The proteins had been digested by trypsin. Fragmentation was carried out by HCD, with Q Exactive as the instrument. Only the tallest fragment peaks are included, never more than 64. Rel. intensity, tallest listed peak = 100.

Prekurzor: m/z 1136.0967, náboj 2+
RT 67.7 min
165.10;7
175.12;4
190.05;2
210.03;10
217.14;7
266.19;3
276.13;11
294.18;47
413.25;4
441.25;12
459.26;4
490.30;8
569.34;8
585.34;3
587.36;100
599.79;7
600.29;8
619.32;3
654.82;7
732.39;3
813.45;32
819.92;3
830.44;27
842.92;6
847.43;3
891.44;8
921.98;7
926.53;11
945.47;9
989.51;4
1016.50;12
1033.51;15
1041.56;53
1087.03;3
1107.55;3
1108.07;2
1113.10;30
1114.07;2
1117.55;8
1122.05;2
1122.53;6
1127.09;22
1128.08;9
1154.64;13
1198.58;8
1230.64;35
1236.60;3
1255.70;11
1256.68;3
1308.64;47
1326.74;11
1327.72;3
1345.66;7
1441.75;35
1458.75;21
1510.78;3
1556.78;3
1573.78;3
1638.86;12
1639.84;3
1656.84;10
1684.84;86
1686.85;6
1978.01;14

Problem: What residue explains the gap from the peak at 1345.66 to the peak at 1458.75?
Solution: The gap is 113.09, which matches leucine or isoleucine (L/I), residue mass 113.08.

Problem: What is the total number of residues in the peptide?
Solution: It has 20 residues.

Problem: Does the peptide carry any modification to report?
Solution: Yes, it has formylation on S14.

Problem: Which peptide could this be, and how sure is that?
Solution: VSLERLDLDLTADS(+27.99)QPPVFK
Chance of being right: 0.90

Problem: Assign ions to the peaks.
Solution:
y2	294.18
int. PPVF	441.25
y4	490.30
b5	585.34
y5	587.36
b7	813.45
y7	830.44
b15 2+	842.92
b16 2+	891.44
y16 2+	921.98
b8	926.53
y8	945.47
b18 2+	989.51
y9	1016.50
b9	1041.56
y10	1117.55
precursor-H2O 2+	1127.09
b10	1154.64
y11	1230.64
b12	1326.74
y12	1345.66
b13	1441.75
y13	1458.75
b14	1556.78
y14	1573.78
a15	1656.84
b15	1684.84
y15	1686.85
b18	1978.01

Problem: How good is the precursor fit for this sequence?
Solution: Calc. m/z 1136.0970, error -0.3 ppm.

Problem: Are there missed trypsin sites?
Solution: Yes: after R5 (1 in all).

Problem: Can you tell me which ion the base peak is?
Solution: What appears at m/z 587.36 is y5, namely the last 5 residues (PPVFK), charge 1+.